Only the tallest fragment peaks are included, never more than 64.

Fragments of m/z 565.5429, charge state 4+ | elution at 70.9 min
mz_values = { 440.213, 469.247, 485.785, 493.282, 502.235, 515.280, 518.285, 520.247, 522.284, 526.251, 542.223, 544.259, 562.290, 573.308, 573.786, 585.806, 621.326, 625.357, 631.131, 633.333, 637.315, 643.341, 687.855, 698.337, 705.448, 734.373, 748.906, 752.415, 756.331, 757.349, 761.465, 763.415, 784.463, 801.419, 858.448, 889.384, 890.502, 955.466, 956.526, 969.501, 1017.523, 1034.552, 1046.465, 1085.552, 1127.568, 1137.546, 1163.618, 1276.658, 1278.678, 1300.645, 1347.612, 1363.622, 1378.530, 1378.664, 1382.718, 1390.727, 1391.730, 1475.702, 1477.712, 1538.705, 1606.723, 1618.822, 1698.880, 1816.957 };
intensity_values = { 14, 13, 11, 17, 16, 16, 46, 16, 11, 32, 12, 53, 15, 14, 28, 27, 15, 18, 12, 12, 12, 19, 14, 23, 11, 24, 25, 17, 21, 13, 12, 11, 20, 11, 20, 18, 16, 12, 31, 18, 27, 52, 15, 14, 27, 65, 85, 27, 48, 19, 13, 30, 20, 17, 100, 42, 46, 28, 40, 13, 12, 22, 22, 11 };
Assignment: VDIDTPDINIEGSEGKFKGPK (highly likely, 90%)
Intensity explained: 36%
Bond coverage: 9 of 20
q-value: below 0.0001
From protein: Neuroblast differentiation-associated protein AHNAK (AHNAK, Q09666)
Location: 3712-3732
Measured neutral mass: 2258.142 Da
Order not fixed by the main ion series: V1-D4, N9-I10, G12-S13, G15-K21
Peak assignments: 761.47 is y7 | 890.50 is y8 | 1034.55 is y10 | 1163.62 is y11 | 1390.73 is y13 | 752.42 is y14²⁺ | 1618.82 is y15 | 858.45 is y16²⁺ | 1816.96 is y17 | 544.26 is b5 | 756.33 is b7 | 1017.52 is y10-NH3 | 573.31 is y11-H2O²⁺ | 573.79 is y11-NH3²⁺ | 801.42 is y15-NH3²⁺ | 1698.88 is y16-NH3 | 526.25 is b5-H2O | 1538.71 is b15-NH3 | 440.21 is internal PDIN | 1391.73 is y13 isotope

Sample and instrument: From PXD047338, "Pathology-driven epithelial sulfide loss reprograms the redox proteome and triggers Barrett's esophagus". The origin of the sample is Homo sapiens. Sample conditions: material: esophageal biopsy. Digestion: trypsin. The spectra were recorded on timsTOF Pro 2.